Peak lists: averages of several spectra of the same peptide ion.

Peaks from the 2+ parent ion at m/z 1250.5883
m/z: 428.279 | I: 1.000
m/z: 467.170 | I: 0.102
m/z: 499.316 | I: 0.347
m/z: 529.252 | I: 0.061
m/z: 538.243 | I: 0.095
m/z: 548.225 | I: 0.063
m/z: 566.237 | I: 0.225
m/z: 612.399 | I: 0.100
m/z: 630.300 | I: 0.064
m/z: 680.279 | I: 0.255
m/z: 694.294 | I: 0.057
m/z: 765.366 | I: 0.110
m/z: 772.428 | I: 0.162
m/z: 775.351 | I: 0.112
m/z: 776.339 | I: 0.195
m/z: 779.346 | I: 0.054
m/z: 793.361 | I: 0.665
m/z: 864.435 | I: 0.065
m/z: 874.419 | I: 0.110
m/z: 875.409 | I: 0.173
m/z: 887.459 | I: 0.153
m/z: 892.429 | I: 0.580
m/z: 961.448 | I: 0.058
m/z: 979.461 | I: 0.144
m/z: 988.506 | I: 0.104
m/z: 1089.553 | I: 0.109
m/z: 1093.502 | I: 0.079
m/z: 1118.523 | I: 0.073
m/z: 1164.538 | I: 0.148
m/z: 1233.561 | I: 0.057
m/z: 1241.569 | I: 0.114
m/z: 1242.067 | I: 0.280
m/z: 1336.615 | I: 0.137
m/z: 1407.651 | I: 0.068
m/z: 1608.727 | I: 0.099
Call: YTSDVNIVSNASC(cam)TTN(deam)C(cam)LAPLAK
Confidence in the match: secure
Formula: C104H170N28O39S2
Monoisotopic mass: 2499.1621 Da
Explained intensity: 96%
Peak identities:
428.279 → y4
467.170 → b4
499.316 → y5
538.243 → a5
548.225 → b5-H2O
566.237 → b5
612.399 → y6
680.279 → b6
765.366 → a7
772.428 → y7
775.351 → b7-H2O
776.339 → b7-NH3
793.361 → b7
864.435 → a8
874.419 → b8-H2O
875.409 → b8-NH3
887.459 → y8
892.429 → b8
961.448 → b9-H2O
979.461 → b9
988.506 → y9
1089.553 → y10
1093.502 → b10
1118.523 → y21 2+
1164.538 → b11
1233.561 → b12-H2O
1241.569 → precursor-H2O 2+
1242.067 → precursor-NH3 2+
1336.615 → y12
1407.651 → y13
1608.727 → y15

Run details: Organism(s): Zea mays. Fragmented by CID.